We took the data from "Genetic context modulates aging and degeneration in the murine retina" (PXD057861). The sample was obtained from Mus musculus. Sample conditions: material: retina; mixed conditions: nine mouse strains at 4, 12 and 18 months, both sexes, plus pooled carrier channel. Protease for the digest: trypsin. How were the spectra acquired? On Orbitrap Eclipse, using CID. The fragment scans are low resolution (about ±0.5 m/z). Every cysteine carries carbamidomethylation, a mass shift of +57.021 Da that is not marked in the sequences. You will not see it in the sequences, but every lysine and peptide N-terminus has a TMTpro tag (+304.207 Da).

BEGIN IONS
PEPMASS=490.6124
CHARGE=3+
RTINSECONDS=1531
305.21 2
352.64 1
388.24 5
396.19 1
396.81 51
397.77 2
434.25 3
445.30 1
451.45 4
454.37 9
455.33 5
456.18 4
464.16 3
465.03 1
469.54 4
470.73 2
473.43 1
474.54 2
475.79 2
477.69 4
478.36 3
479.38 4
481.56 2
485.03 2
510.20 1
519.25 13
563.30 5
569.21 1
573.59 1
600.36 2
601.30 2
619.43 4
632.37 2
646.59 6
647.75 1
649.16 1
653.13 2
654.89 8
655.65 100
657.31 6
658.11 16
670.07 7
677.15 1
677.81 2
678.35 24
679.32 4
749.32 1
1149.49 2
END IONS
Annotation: 451.45 (y1 +K), 396.81 (y4 2+ +ANR), 454.37 (y5 2+ +D), 519.25 (y6 2+ +E), 563.30 (b2 +EE), 678.35 (b3 +D), 679.32 (b3 isotope)
First choice: EEDANRK (prob. 98%)
Mods: only the fixed ones; Monoisotopic mass: 1468.8131 Da; Cleavages seen: 4 of 6; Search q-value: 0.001; Protein match: Cell adhesion molecule 2 (Cadm2, Q8BLQ9); Protein positions: 174-180; Protein's organism: Mus musculus; Stretches of unproven order: A4-R6